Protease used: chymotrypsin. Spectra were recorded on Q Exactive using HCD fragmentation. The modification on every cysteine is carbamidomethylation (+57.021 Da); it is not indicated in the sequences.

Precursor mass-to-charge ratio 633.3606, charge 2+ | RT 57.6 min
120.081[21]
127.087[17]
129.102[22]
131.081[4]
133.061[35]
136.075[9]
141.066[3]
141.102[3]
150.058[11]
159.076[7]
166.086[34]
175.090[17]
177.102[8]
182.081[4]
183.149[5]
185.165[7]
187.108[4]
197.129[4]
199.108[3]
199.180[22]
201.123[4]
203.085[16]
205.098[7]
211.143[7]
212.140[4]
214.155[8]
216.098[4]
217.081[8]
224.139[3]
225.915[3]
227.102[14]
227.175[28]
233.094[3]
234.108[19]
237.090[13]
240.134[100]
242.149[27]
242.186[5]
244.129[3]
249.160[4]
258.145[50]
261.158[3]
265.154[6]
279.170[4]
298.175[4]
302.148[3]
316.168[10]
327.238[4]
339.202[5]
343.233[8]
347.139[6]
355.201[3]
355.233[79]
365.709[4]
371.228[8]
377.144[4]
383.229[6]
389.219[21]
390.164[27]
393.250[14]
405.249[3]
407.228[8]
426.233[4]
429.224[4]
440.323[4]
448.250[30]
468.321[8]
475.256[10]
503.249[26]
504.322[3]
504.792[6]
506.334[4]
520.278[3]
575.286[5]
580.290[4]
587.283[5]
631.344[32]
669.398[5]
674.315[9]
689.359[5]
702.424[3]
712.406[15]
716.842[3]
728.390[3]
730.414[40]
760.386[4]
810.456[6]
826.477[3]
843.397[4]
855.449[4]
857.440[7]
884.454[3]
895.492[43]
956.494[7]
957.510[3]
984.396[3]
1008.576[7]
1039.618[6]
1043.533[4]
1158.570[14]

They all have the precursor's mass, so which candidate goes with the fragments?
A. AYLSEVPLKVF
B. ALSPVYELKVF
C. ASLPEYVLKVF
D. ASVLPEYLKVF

Choice D (ASVLPEYLKVF). Matched b and y ions by option: 5 for A, 6 for B, 6 for C and 13 for D.

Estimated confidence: very strong
Fragment annotation:
  120.08 immonium F
  131.08 a2
  136.08 immonium Y
  141.07 b2-H2O
  159.08 b2
  166.09 y1
  240.13 b3-H2O
  258.15 b3
  265.15 y2
  343.23 a4
  371.23 b4
  390.16 PEY internal
  393.25 y3
  405.25 YLK internal
  448.25 y7++
  503.25 LPEY internal
  504.79 y8++
  506.33 y4
  631.34 PEYLK internal
  669.40 y5
  730.41 PEYLKV internal
  760.39 b7
  895.49 y7
  1008.58 y8